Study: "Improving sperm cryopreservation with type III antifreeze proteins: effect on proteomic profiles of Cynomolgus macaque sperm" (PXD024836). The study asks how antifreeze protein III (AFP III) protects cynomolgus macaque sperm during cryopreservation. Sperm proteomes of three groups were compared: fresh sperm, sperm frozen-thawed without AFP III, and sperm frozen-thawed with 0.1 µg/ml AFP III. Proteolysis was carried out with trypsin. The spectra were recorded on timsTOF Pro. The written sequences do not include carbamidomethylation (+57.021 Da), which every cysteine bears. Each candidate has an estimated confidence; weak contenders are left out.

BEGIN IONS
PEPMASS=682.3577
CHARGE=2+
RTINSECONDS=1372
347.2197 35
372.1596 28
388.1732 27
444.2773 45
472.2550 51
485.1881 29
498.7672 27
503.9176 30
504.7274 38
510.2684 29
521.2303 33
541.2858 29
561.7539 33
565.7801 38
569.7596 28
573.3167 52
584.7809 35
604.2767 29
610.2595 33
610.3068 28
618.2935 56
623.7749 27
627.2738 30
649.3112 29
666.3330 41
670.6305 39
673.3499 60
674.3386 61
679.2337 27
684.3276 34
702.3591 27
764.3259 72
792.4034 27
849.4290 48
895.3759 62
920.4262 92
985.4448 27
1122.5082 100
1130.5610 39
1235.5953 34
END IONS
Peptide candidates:
1) KLDSAFEEPLSK	90%
Molecular formula: C61H98N14O21
Calculated monoisotopic mass: 1362.7031 Da
Intensity explained: 33%
Bond coverage: 7 of 11
Stretches of unproven order: D3-A5, P9-L10, S11-K12
Peak annotations:
444.28 → y4
573.32 → y5
702.36 → y6
849.43 → y7
1122.51 → y10
1235.60 → y11
920.43 → b8
1130.56 → b10
565.78 → b10²⁺
673.35 → precursor-H2O²⁺